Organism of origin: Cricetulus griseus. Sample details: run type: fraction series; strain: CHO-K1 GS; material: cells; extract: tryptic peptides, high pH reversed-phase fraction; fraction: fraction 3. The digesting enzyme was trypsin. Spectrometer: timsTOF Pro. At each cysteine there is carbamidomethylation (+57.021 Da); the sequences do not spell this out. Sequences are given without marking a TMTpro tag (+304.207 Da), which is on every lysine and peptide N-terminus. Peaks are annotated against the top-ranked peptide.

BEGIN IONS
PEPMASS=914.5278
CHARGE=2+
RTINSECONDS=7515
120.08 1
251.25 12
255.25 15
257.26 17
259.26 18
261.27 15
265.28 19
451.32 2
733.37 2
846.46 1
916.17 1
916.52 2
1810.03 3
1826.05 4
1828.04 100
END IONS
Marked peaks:
ion	m/z
y1 +K	451.32
b4	733.37
b5 +L	846.46
parent	1828.04
Plausible peptides:
  QANDLVSTLMK, strong, 90%
PTMs: only the fixed ones | Elemental formula: C67[13C]14H140N16[15N]4O24S | Theoretical neutral mass: 1827.0421 Da | Precursor error: -0.6 ppm | Explained intensity: 49% | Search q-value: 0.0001 | Measured neutral mass: 1827.041 Da | Residues whose order the peaks leave open: Q1-D4, V6-M10